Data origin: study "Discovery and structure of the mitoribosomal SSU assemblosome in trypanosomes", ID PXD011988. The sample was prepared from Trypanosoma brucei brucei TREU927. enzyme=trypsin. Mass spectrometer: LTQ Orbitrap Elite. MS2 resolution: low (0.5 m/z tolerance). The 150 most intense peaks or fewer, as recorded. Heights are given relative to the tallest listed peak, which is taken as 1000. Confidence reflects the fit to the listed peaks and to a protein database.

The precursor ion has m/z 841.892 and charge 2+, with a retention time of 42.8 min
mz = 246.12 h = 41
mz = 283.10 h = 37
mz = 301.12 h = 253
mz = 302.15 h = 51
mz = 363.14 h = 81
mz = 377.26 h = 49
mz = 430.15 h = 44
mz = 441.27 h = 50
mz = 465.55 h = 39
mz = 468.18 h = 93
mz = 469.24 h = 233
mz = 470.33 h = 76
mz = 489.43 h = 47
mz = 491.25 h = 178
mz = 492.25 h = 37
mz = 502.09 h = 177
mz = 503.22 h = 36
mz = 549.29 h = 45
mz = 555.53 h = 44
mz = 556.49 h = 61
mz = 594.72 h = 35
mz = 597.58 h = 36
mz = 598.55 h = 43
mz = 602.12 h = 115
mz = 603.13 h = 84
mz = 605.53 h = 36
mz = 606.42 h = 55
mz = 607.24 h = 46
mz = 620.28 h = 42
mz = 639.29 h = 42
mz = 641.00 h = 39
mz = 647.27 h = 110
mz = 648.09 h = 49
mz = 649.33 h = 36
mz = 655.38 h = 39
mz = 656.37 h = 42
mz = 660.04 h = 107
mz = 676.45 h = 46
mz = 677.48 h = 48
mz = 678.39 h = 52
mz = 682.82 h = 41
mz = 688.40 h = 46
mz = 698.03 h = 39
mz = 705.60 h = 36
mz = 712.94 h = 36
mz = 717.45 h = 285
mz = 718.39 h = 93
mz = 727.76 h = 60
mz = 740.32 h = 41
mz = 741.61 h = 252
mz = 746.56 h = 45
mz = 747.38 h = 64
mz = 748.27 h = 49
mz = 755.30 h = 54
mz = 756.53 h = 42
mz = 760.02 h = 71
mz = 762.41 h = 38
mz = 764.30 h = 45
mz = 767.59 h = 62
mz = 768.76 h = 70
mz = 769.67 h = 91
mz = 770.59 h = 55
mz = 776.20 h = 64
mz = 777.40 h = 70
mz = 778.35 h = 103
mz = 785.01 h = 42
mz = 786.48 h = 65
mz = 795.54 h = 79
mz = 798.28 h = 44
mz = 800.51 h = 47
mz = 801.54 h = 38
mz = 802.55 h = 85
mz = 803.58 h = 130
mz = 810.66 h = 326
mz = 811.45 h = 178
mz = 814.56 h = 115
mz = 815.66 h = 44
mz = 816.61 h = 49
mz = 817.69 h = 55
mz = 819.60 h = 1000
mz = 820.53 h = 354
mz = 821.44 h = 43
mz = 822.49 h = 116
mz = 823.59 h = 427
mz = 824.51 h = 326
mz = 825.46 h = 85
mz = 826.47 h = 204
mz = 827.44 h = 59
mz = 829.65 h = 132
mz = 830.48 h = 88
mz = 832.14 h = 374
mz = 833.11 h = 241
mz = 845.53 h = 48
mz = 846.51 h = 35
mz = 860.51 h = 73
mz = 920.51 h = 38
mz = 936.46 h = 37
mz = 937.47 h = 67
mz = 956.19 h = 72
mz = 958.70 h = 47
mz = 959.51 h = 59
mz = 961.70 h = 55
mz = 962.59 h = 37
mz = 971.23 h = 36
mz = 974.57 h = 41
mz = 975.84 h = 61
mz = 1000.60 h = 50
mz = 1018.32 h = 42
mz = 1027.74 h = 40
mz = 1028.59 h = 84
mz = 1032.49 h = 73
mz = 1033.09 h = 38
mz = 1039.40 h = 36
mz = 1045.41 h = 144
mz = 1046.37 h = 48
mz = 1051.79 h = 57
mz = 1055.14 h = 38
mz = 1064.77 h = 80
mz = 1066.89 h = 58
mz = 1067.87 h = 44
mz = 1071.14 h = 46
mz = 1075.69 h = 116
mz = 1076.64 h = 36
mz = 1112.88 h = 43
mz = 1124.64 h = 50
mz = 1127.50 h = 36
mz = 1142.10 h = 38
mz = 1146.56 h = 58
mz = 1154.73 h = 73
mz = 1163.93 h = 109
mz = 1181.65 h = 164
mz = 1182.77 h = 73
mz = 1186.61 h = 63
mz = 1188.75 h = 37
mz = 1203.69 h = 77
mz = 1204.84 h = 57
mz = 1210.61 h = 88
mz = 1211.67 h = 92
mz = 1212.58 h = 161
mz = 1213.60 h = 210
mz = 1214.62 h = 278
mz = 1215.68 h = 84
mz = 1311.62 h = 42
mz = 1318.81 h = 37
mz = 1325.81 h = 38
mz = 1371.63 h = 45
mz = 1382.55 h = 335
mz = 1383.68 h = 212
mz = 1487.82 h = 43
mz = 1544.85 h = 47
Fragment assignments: no assignments
Best candidate: no peptide assigned